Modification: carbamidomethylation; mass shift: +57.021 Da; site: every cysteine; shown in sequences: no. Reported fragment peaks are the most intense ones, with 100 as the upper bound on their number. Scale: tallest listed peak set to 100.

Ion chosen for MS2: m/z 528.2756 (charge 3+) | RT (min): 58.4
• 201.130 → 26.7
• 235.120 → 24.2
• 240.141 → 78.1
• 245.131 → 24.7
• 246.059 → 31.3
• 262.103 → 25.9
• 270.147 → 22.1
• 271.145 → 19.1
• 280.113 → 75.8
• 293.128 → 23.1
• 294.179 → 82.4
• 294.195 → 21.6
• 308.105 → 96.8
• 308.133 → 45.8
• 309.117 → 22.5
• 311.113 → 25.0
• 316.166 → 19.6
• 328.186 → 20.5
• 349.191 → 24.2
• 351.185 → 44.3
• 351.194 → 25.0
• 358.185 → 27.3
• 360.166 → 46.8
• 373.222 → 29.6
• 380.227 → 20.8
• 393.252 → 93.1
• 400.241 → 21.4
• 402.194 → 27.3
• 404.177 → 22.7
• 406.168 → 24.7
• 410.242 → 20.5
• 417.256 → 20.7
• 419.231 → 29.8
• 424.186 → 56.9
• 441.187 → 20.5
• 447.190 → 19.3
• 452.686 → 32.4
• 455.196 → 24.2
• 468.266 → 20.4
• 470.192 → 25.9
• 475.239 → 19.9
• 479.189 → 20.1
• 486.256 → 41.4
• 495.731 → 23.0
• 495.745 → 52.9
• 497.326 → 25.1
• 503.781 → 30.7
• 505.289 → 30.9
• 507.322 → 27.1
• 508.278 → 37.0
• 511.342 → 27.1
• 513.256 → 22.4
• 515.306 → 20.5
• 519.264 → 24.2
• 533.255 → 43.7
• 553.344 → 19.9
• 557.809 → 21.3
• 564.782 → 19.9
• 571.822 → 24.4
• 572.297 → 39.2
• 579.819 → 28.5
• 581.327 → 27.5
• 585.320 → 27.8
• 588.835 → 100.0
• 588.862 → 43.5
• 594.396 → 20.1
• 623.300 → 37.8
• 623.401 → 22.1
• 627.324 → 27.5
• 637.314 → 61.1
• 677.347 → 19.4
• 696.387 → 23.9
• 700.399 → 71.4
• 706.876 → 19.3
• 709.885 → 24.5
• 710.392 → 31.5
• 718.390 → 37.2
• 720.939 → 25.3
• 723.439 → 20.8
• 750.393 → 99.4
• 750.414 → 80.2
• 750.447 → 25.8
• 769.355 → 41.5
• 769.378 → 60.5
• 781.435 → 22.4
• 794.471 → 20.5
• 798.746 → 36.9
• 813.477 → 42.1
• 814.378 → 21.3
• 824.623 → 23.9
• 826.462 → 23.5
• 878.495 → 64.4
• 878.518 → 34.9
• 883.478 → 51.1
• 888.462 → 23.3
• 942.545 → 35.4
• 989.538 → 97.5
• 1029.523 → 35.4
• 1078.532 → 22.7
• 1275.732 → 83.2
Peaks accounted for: 294.179 y2 +FK | 393.252 y3 +V | 508.278 y4 +D | 637.314 y5 +E | 750.393 y6 +I | 878.495 y7 +K | 503.781 y8(2+) +Q | 588.835 y10(2+) +GL | 1275.732 y11 +V | 718.390 y12(2+) +C | 308.105 b2 +FC | 989.538 y8-NH3 | 579.819 y10-H2O(2+) | 709.885 y12-NH3(2+) | 280.113 a2 | 486.256 internal KIED | 710.392 y12-NH3(2+) iso1
Peptide matches:
1. FCVGLQKIEDVFK, probability 0.99
PTMs: only the fixed ones
Molecular formula: C73H115N17O20S
Bond coverage: 10 of 12
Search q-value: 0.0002
Order not fixed by the main ion series: G4-L5, F12-K13

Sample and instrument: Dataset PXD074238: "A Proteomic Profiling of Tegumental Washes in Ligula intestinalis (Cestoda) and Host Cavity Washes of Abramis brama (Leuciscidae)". Experimental condition: extract: PBS wash with protease inhibitors. Digestion enzyme: trypsin. Mass spectrometer: timsTOF Pro.